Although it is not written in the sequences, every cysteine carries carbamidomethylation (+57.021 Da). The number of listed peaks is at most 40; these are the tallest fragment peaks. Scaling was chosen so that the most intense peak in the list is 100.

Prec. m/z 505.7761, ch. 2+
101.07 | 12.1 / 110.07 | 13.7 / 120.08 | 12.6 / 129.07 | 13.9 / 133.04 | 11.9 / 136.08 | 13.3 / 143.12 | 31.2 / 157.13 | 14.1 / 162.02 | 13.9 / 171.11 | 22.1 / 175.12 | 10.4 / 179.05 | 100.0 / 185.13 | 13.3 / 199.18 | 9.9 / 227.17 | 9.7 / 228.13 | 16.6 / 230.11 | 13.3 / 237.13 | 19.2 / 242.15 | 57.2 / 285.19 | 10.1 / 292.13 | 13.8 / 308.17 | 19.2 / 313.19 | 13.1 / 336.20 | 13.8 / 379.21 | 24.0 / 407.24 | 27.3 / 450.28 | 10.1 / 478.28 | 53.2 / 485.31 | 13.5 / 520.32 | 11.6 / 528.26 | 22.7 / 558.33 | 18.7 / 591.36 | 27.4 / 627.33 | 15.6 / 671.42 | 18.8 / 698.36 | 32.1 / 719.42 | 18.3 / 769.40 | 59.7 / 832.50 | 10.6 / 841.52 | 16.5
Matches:
  AGIAAVHVIC	99%
Calculated monoisotopic mass: 1009.5379 Da | Error: -0.2 ppm | Backbone bonds with an ion: 7 of 9 | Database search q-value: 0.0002 | Measured neutral mass: 1009.538 Da
Fragment matches:
- 101.07: a2+
- 110.07: Imm-H
- 129.07: b2+
- 133.04: Imm-C(cam)
- 143.12: int. GI-CO
- 157.13: int. IA-CO
- 171.11: int. GI
- 179.05: y1+
- 185.13: int. IA
- 237.13: int. VH
- 242.15: b3+
- 285.19: a4+
- 292.13: y2+
- 308.17: int. AVH
- 313.19: b4+
- 336.20: int. VHV
- 379.21: int. AAVH
- 407.24: int. AVHV
- 528.26: y4+
- 627.33: y5+
- 698.36: y6+
- 719.42: b8+
- 769.40: y7+
- 832.50: b9+

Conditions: Digestion of the proteins employed trypsin. Fragmentation by HCD; spectra measured on Orbitrap Fusion.